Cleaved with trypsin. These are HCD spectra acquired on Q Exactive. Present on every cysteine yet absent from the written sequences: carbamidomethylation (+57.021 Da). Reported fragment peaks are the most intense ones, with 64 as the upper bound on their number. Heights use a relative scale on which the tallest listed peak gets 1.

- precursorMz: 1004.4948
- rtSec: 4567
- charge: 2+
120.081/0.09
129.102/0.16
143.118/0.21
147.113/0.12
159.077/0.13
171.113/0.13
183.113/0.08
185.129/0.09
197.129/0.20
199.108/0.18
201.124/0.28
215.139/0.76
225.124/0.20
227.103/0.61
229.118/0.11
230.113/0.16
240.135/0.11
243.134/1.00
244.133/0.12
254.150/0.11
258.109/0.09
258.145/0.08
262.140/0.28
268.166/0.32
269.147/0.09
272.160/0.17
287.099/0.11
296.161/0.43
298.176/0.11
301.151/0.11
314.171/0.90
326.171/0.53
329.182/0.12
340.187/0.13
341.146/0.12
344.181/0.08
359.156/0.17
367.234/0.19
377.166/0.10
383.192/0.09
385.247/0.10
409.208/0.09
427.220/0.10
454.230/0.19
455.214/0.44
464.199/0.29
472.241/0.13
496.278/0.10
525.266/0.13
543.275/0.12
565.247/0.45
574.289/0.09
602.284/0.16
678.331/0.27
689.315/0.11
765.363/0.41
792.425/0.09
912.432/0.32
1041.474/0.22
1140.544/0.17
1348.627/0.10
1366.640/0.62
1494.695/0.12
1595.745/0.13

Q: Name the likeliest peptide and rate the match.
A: ELAVTGAPEVEFSLTSDDK
Est. probability: 99%

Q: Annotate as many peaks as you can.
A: b2 at 243.134; b3 at 314.171; a2 at 215.139; y12 at 1366.640; int. PE at 227.103; int. PEV at 326.171; y5 at 565.247; int. PEVE at 455.214; b3-18 at 296.161; y7 at 765.363; y8 at 912.432; y4 at 464.199; y2 at 262.140; int. VT at 201.124; y6 at 678.331; y9 at 1041.474; int. AV-28 at 143.118; b2-18 at 225.124; int. PE-28 at 199.108; int. AVT at 272.160; y10 at 1140.544; y3-18 at 359.156; int. TGA at 230.113; int. PEVEF at 602.284; y1-18 at 129.102; y15 at 1595.745; int. TG at 159.077; int. AV at 171.113; y1 at 147.113; y14 at 1494.695; int. AVTG at 329.182; int. EV at 229.118; int. VTG-18 at 240.135; int. AVT-18 at 254.150; int. PEVEFS at 689.315; y3 at 377.166; int. LAVT at 385.247; y12-18 at 1348.627; b5-18 at 496.278; int. LA at 185.129; imm(F) at 120.081; int. VT-18 at 183.113; int. VTG at 258.145